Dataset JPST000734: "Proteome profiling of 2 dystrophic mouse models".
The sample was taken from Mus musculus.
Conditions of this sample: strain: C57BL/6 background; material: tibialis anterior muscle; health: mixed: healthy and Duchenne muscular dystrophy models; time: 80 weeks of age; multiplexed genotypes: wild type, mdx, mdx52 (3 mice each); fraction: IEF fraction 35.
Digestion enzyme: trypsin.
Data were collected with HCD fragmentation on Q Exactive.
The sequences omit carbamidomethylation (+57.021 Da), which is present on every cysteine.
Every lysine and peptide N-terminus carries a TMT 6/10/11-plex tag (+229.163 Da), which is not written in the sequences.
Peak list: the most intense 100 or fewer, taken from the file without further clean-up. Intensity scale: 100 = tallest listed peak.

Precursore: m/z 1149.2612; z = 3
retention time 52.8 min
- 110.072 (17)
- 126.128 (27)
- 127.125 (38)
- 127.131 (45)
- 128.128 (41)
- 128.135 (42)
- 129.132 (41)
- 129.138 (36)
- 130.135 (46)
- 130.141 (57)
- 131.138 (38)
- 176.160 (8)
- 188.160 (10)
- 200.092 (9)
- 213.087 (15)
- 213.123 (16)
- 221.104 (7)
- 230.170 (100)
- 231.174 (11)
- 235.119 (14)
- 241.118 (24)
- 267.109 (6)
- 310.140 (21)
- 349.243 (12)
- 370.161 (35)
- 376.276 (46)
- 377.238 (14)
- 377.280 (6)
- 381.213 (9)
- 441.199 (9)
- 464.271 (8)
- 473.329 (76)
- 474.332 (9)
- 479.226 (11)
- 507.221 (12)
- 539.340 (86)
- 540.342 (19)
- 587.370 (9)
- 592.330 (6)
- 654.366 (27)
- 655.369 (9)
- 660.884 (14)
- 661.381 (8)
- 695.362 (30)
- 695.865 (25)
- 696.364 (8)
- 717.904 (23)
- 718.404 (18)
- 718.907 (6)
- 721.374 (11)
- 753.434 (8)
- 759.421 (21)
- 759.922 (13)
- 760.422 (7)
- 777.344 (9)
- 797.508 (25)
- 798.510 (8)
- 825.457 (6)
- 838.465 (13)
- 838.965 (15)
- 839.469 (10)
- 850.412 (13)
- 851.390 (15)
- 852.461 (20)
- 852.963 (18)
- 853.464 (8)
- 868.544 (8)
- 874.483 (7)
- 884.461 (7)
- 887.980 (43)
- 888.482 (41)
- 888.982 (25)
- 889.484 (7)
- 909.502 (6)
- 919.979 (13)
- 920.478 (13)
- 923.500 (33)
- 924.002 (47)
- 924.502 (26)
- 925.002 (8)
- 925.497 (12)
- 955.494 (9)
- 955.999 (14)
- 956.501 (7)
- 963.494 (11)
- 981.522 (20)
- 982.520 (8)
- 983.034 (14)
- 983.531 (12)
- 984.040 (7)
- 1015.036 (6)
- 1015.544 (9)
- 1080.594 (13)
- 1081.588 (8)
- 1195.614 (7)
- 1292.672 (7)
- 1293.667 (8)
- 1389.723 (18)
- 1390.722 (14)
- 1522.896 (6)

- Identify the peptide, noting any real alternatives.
  FSQEEIKNM(+15.99)WAAFPPDVGGNVDYK, very high

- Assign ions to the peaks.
  y1+ at 376.276; y2+ at 539.340; y3+ at 654.366; y4+ at 753.434; y7+ at 981.522; y8+ at 1080.594; y9+ at 1195.614; y10+ at 1292.672; y11+ at 1389.723; y11++ at 695.362; b1+ at 377.238; b2+ at 464.271; b3+ at 592.330; b4+ at 721.374; b5+ at 850.412; b6+ at 963.494; b7++ at 660.884; b8++ at 717.904; b10++ at 884.461; b11++ at 919.979; b12++ at 955.494; a1+ at 349.243; int PPD at 310.140; cleaved tag at 230.170; tag reporter at 126.128; tag reporter at 127.125; tag reporter at 127.131; tag reporter at 128.128; tag reporter at 128.135; tag reporter at 129.132; tag reporter at 129.138; tag reporter at 130.135; tag reporter at 130.141; tag reporter at 131.138; cleaved tag isotope at 231.174; y1+ isotope at 377.280; y2+ isotope at 540.342; y3+ isotope at 655.369; b7++ isotope at 661.381; y11++ isotope at 695.865; y11++ 2nd isotope at 696.364; b8++ isotope at 718.404; b8++ 2nd isotope at 718.907; b11++ isotope at 920.478; b12++ isotope at 955.999; b12++ 2nd isotope at 956.501; y7+ isotope at 982.520; y8+ isotope at 1081.588; y10+ isotope at 1293.667; y11+ isotope at 1390.722

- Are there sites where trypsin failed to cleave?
  No cut occurred after K7, so the count is 1.

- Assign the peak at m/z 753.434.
  The peak at m/z 753.434 belongs to y4+, i.e. the last 4 residues (VDYK), charge 1+.

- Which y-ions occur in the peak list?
  y1, y2, y3, y4, y7, y8, y9, y10 and y11.

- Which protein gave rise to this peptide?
  Myosin regulatory light chain 11 (Myl11, P97457), residues 131 to 154; number of other genes with the same peptide: 1.